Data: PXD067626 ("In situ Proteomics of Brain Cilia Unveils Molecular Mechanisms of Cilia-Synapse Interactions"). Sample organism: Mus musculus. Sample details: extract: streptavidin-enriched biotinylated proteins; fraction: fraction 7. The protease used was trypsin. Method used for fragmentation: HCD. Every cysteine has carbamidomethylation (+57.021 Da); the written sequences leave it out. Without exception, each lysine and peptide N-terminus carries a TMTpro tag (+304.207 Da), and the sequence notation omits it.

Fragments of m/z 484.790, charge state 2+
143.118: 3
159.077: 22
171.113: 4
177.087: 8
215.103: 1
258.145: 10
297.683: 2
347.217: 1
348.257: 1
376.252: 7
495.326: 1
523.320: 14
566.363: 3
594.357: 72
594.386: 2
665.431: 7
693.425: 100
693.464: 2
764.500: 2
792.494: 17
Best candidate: AFAVVAS
ID confidence: 98%
Chemical formula: C39[13C]7H74N8[15N]2O12
Intensity explained: 97%
Bond coverage: 5 of 6
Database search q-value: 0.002
Protein's organism: Mus musculus
Peptide ends: one end was not made by the enzyme
Peak annotations: int AV-28 at 143.118; y2-18 at 159.077; int AV at 171.113; y2 at 177.087; y3-18 at 258.145; a1 at 348.257; b1 at 376.252; a2 at 495.326; b2 at 523.320; a3 at 566.363; b3 at 594.357; a4 at 665.431; b4 at 693.425; a5 at 764.500; b5 at 792.494